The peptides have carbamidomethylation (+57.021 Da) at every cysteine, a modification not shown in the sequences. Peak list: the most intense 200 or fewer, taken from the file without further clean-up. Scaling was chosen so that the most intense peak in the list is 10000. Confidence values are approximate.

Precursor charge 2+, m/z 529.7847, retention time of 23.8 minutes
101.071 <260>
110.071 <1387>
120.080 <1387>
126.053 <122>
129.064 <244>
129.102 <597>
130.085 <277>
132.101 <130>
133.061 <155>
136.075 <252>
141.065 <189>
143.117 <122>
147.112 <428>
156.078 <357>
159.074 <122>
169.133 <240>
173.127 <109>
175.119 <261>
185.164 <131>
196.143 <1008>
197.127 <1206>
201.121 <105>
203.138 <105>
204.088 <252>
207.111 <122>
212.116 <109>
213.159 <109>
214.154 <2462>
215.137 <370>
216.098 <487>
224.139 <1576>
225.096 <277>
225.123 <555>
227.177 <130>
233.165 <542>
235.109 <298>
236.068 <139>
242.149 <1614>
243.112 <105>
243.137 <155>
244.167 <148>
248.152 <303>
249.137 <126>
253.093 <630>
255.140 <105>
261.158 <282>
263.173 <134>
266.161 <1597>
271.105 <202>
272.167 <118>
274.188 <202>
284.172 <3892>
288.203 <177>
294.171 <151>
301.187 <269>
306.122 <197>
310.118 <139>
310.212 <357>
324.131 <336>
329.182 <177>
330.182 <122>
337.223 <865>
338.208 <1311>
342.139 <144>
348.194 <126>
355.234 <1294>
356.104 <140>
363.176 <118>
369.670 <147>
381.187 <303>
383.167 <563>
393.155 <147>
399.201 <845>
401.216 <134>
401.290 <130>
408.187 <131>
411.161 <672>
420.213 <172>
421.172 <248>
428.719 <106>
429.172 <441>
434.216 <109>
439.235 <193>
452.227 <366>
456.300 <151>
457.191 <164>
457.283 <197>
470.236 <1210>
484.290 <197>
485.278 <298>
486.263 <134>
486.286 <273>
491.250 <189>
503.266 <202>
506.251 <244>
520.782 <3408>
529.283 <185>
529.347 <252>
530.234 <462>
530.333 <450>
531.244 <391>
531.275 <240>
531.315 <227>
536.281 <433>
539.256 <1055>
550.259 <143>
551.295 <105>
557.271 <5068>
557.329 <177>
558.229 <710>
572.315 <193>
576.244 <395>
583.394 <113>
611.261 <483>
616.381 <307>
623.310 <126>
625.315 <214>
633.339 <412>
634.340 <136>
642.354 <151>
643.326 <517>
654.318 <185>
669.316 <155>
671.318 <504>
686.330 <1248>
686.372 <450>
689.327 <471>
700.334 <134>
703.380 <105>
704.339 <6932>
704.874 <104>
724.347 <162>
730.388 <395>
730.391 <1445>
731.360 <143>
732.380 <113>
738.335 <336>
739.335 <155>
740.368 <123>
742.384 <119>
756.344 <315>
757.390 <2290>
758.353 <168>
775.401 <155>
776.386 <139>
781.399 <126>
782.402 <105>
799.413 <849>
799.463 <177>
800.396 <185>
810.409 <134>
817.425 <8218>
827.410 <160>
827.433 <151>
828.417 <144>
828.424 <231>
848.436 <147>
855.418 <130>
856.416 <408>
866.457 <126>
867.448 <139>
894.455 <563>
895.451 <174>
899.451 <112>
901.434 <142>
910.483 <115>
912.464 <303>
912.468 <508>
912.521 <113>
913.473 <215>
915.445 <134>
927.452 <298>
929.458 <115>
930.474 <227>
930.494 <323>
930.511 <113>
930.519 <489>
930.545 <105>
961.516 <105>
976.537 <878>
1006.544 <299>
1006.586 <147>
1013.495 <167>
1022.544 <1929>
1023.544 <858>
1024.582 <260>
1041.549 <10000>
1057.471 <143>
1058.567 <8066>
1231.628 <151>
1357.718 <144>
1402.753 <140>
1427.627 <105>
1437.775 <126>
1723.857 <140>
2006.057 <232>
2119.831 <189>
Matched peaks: 101.071 = a1 | 110.071 = immonium H | 120.080 = immonium F | 129.102 = y1-H2O | 130.085 = y1-NH3 | 147.112 = y1 | 214.154 = a2 | 224.139 = b2-H2O | 225.096 = internal-DH-CO | 225.123 = b2-NH3 | 227.177 = internal-LL | 233.165 = internal-LF-CO | 235.109 = internal-FS | 242.149 = b2 | 253.093 = internal-DH | 261.158 = internal-LF | 266.161 = y2-H2O | 284.172 = y2 | 324.131 = internal-ADH | 330.182 = internal-LFS-H2O | 337.223 = b3-H2O | 338.208 = b3-NH3 | 348.194 = internal-LFS | 355.234 = b3 | 381.187 = y3-H2O | 399.201 = y3 | 411.161 = internal-SADH | 421.172 = internal-FSAD | 452.227 = y4-H2O | 470.236 = y4 | 484.290 = b4-H2O | 485.278 = b4-NH3 | 520.782 = precursor-H2O²⁺ | 539.256 = y5-H2O | 557.271 = y5 | 572.315 = b5-NH3 | 642.354 = b6-H2O | 686.330 = y6-H2O | 704.339 = y6 | 757.390 = b7-H2O | 775.401 = b7 | 799.413 = y7-H2O | 800.396 = y7-NH3 | 817.425 = y7 | 894.455 = b8-H2O | 895.451 = b8-H2O iso1 | 912.464 = b8 | 913.473 = b8 iso1 | 930.494 = y8 | 1058.567 = precursor
Suggested sequence: QLLFSADHK
Probability correct: 99%
PTMs: none
Formula: C48H75N13O14
Calculated mass: 1057.5556 Da
Mass error: -0.8 ppm
Explained intensity: 59%
Bonds covered: 8 of 8
Taxon: Schistosoma haematobium
Observed mass: 1057.555 Da
Order not shown by the fragments: none

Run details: Organism of origin: Schistosoma haematobium. The sample: strain: Egyptian strain. The proteins had been digested by trypsin. Analysis was carried out on TripleTOF 5600.